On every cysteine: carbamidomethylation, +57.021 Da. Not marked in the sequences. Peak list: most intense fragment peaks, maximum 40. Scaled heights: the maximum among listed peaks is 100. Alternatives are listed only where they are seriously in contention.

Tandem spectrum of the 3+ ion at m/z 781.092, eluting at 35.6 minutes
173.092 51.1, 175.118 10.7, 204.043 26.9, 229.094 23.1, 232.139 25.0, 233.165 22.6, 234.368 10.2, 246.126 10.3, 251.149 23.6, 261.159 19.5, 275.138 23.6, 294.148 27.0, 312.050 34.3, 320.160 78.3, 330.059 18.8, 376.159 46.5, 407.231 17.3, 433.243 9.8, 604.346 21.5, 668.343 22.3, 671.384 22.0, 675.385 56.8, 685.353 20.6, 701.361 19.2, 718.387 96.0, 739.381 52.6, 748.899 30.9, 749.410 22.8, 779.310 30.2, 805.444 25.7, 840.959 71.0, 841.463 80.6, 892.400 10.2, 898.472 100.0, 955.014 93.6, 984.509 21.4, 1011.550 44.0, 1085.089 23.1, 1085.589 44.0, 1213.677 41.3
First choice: TAFLLDALKNNRPSEGPLQTR (99%)
Modifications: none
Chemical formula: C102H169N31O32
Monoisotopic mass: 2340.2550 Da
Intensity explained: 54%
Backbone bonds with an ion: 10 of 20
From protein: Clathrin heavy chain 1 (CLTC, Q00610)
Protein positions: 563-583
Species: Homo sapiens
Measured neutral mass: 2340.254 Da
Order taken from the database: T1-A2, K9-R12, P13-E15, G16-T20
Peaks accounted for:
173.092 51.1 = b2, 175.118 10.7 = y1, 204.043 26.9 = ?, 229.094 23.1 = internal NN, 232.139 25.0 = ?, 233.165 22.6 = internal FL-CO, 234.368 10.2 = ?, 246.126 10.3 = ?, 251.149 23.6 = ?, 261.159 19.5 = internal FL, 275.138 23.6 = ?, 294.148 27.0 = ?, 312.050 34.3 = ?, 320.160 78.3 = b3, 330.059 18.8 = ?, 376.159 46.5 = ?, 407.231 17.3 = ?, 433.243 9.8 = b4, 604.346 21.5 = ?, 668.343 22.3 = ?, 671.384 22.0 = y6, 675.385 56.8 = ?, 685.353 20.6 = ?, 701.361 19.2 = ?, 718.387 96.0 = ?, 739.381 52.6 = ?, 748.899 30.9 = y13++, 749.410 22.8 = ?, 779.310 30.2 = ?, 805.444 25.7 = y14++, 840.959 71.0 = y15++, 841.463 80.6 = y15++ isotope, 892.400 10.2 = ?, 898.472 100.0 = y16++, 955.014 93.6 = y17++, 984.509 21.4 = y9, 1011.550 44.0 = y18++, 1085.089 23.1 = y19++, 1085.589 44.0 = y19++ isotope, 1213.677 41.3 = ?

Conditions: The sample was sourced from Homo sapiens. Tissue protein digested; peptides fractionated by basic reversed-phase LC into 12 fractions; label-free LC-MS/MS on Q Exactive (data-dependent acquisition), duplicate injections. Experimental condition: material: lung tissue; clinical group: lung squamous cell carcinoma tumor; method: label-free LC-MS/MS, Q Exactive, basic reversed-phase fractionation; fraction: bRPLC fraction 05. Fragmentation = HCD.